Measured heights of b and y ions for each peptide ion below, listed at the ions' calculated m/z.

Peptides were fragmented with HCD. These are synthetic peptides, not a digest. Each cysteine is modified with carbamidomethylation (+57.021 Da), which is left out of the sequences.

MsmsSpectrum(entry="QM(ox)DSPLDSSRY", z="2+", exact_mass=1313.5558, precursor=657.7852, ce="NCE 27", data={182.081: (8, "y1"), 276.101: (8, "b2"), 338.182: (3, "y2"), 391.128: (3, "b3"), 419.209: (30, "y7^2+"), 425.214: (7, "y3"), 462.725: (4, "y8^2+"), 478.160: (4, "b4"), 512.246: (34, "y4"), 567.248: (7, "b10^2+"), 627.273: (44, "y5"), 688.297: (1, "b6"), 740.357: (12, "y6"), 837.410: (100, "y7"), 924.442: (22, "y8"), 1039.469: (35, "y9"), 1133.489: (2, "b10"), 1186.505: (3, "y10")})

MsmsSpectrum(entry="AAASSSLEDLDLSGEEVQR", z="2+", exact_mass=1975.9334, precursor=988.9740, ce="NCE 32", data={143.081: (29, "b2"), 175.119: (20, "y1"), 214.119: (26, "b3"), 301.151: (18, "b4"), 303.178: (19, "y2"), 388.183: (6, "b5"), 402.246: (23, "y3"), 475.215: (7, "b6"), 531.289: (27, "y4"), 588.299: (6, "b7"), 660.331: (9, "y5"), 717.341: (68, "b8"), 804.385: (100, "y7"), 832.368: (10, "b9"), 882.418: (2, "y16^2+"), 917.469: (85, "y8"), 945.452: (2, "b10"), 1032.496: (93, "y9"), 1060.479: (5, "b11"), 1145.580: (57, "y10"), 1260.595: (87, "b13"), 1389.649: (88, "y12"), 1502.733: (35, "y13"), 1589.765: (32, "y14"), 1676.797: (19, "y15"), 1763.829: (8, "y16"), 1834.866: (1, "y17")})

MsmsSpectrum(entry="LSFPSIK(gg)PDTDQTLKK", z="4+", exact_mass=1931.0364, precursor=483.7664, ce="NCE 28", data={130.102: (1, "y3^3+"), 147.113: (9, "y1"), 201.123: (20, "b2"), 275.208: (5, "y2"), 348.192: (3, "b3"), 349.189: (9, "y9^3+"), 388.292: (2, "y3"), 417.240: (10, "y7^2+"), 429.902: (9, "y10^3+"), 444.253: (3, "b7^2+"), 445.245: (3, "b4"), 467.596: (3, "y11^3+"), 474.753: (11, "y8^2+"), 489.340: (6, "y4"), 496.607: (3, "y12^3+"), 523.280: (100, "y9^2+"), 528.958: (86, "y13^3+"), 532.277: (5, "b5"), 577.981: (21, "y14^3+"), 617.398: (7, "y5"), 644.349: (25, "y10^2+"), 645.361: (8, "b6"), 700.891: (7, "y11^2+"), 732.425: (5, "y6"), 744.407: (11, "y12^2+"), 792.933: (51, "y13^2+"), 833.473: (10, "y7"), 948.500: (7, "y8"), 1045.552: (14, "y9")})

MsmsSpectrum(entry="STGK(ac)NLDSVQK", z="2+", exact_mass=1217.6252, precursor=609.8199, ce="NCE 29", data={147.113: (52, "y1"), 189.087: (25, "b2"), 275.171: (18, "y2"), 374.240: (6, "y3"), 416.214: (8, "b4"), 461.272: (31, "y4"), 487.269: (23, "y8^2+"), 515.780: (6, "y9^2+"), 566.304: (9, "y10^2+"), 576.299: (45, "y5"), 643.341: (7, "b6"), 689.383: (25, "y6"), 803.426: (100, "y7"), 973.531: (17, "y8"), 1030.553: (61, "y9")})

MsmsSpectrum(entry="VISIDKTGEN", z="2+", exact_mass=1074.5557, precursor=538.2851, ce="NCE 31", data={133.061: (8, "y1"), 213.160: (40, "b2"), 300.192: (7, "b3"), 420.173: (2, "y4"), 488.751: (2, "y9^2+"), 548.267: (6, "y5"), 663.294: (25, "y6"), 776.378: (12, "y7"), 863.411: (100, "y8"), 943.509: (2, "b9"), 976.495: (7, "y9")})

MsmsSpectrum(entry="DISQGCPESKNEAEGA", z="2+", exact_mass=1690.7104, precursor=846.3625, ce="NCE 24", data={147.076: (8, "y2"), 229.118: (24, "b2"), 276.119: (20, "y3"), 316.150: (8, "b3"), 347.156: (17, "y4"), 444.209: (7, "b4"), 476.199: (4, "y5"), 501.230: (15, "b5"), 516.236: (2, "y10^2+"), 590.242: (4, "y6"), 596.251: (4, "y11^2+"), 608.767: (5, "b11^2+"), 624.762: (2, "y12^2+"), 661.261: (40, "b6"), 673.288: (29, "b12^2+"), 688.791: (16, "y13^2+"), 708.807: (34, "b13^2+"), 718.337: (9, "y7"), 732.307: (43, "y14^2+"), 773.328: (61, "b14^2+"), 801.839: (18, "b15^2+"), 805.369: (16, "y8"), 887.356: (9, "b8"), 934.411: (3, "y9"), 974.388: (6, "b9"), 1031.464: (100, "y10"), 1102.483: (9, "b10"), 1191.495: (10, "y11"), 1216.526: (5, "b11"), 1248.516: (25, "y12"), 1345.569: (12, "b12"), 1376.575: (2, "y13"), 1416.606: (13, "b13"), 1463.607: (1, "y14")})